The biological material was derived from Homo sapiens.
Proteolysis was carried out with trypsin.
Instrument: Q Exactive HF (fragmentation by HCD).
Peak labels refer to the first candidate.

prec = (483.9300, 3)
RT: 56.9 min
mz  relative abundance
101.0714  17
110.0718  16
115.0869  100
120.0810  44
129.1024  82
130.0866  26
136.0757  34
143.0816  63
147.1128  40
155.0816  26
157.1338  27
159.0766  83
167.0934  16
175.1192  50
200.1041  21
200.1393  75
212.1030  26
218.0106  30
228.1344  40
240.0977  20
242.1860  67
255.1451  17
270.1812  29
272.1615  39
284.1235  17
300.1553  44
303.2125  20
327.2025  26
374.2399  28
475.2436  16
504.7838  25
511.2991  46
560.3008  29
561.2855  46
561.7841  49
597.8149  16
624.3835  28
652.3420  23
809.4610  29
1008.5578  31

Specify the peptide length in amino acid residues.
Residues: 13.

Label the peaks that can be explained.
147.11  y1 +K
374.24  y3 +NI
511.30  y4 +H
624.38  y5 +L
809.46  y7 +NA
1008.56  y9 +AQ
504.78  y9^2
597.81  y10^2 +E[+57.0215]
143.08  b2 +AA
652.34  b12^2
129.10  y1-H2O
130.09  y1-NH3
242.19  y2-H2O
115.09  a2
101.07  Q immonium
110.07  H immonium

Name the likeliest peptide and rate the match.
AALE[+57.0215]AQNALHNIK 85%

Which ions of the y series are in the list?
y1, y3, y4, y5, y7, y9 and y10.

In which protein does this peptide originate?
CUGBP Elav-like family member 2 (CELF2, O95319), residues 95 to 107.

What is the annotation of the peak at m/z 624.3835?
The peak at m/z 624.3835 is assigned to y5, which represents the last 5 residues (LHNIK), charge 1+.